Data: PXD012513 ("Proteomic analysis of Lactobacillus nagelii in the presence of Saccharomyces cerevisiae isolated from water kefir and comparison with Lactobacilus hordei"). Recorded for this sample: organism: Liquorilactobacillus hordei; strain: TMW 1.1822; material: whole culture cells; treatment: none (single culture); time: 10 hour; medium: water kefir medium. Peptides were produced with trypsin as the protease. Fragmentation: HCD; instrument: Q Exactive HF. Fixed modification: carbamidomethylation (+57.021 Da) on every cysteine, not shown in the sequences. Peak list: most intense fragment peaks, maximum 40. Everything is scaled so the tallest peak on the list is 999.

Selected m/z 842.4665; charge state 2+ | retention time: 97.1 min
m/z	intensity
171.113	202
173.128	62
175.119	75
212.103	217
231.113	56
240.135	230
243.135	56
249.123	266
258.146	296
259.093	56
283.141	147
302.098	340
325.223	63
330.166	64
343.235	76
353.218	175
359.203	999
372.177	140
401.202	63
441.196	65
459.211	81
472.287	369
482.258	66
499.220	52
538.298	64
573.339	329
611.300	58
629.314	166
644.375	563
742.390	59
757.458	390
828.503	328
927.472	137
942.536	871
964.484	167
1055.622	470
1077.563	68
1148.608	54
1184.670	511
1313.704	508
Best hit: VASLEEINALATLPSR 99%
Chemical formula: C73H126N20O25
Monoisotopic mass: 1682.9203 Da
Precursor error: -1.1 ppm
Backbone bonds with an ion: 13 of 15
Protein match: Large ribosomal subunit protein uL10 (rplJ, A0A3Q8CLE1)
Residues whose order the peaks leave open: V1-A2, P14-S15
Peak labels: [(359.203, "y3"), (942.536, "y9"), (644.375, "y6"), (1184.670, "y11"), (1313.704, "y12"), (1055.622, "y10"), (757.458, "y7"), (472.287, "y4"), (573.339, "y5"), (828.503, "y8"), (258.146, "b3"), (240.135, "b3-H2O"), (171.113, "b2"), (353.218, "b4-H2O"), (629.314, "b6"), (372.177, "int(LEE)"), (927.472, "b9"), (459.211, "int(SLEE)"), (175.119, "y1"), (482.258, "b5-H2O"), (330.166, "int(SLE)"), (401.202, "int(ASLE)"), (742.390, "b7"), (611.300, "b6-H2O"), (243.135, "int(LE)"), (259.093, "int(EE)")]
Probable second peptide in the scan: EFPNATDTQIEEALSTTHSLYR [z=3] - y4 538.298, y8 964.484, y9 1077.563, y10 1148.608